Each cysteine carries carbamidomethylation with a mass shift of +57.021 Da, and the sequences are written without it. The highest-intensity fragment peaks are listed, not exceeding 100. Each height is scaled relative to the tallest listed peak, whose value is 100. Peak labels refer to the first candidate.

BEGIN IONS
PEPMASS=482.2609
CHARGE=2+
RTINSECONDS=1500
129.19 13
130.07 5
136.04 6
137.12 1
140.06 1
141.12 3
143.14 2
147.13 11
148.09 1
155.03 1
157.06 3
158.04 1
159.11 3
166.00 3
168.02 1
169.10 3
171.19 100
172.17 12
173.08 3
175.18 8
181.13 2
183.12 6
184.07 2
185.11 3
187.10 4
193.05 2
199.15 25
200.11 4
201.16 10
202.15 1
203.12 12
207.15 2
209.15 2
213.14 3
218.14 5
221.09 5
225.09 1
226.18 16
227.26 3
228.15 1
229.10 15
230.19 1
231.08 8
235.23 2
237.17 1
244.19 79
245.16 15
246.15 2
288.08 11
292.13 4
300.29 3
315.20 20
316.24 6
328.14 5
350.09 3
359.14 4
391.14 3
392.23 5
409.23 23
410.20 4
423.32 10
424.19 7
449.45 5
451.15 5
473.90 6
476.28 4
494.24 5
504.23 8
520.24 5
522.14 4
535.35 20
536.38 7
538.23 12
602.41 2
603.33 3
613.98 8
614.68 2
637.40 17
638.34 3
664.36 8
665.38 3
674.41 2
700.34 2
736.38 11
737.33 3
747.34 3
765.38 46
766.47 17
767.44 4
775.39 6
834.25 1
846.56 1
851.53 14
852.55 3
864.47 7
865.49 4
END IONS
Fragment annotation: y1+ 147.13; y2+ 244.19; y3+ 315.20; y5+ 535.35; y6+ 664.36; y7+ 765.38; y8+ 864.47; b2+ 199.15; b3+ 300.29; y1-H2O+ 129.19; y2-H2O+ 226.18; y7-H2O+ 747.34; b2-H2O+ 181.13; a2+ 171.19; Imm-Y 136.04; y5+ iso1 536.38; y6+ iso1 665.38; y7+ iso1 766.47; y8+ iso1 865.49
Possible sequences:
1. VVTEGYAPK (99%)
Elemental formula: C44H70N10O14
Precursor error: -0.1 ppm
Matched intensity: 50%
Cleavages seen: 7 of 8
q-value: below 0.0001
Precursor neutral mass: 962.507 Da

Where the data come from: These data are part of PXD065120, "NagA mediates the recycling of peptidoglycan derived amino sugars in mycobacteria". Derived from Mycolicibacterium smegmatis. Conditions of this sample: material: whole cells; medium: Middlebrook 7H9; time: mid-exponential phase (OD600 0.8); genotype: nagA deletion mutant. Enzyme used for proteolysis: trypsin. Spectra were acquired on Orbitrap Fusion. Fragment masses are of low resolution, good to about 0.5 m/z.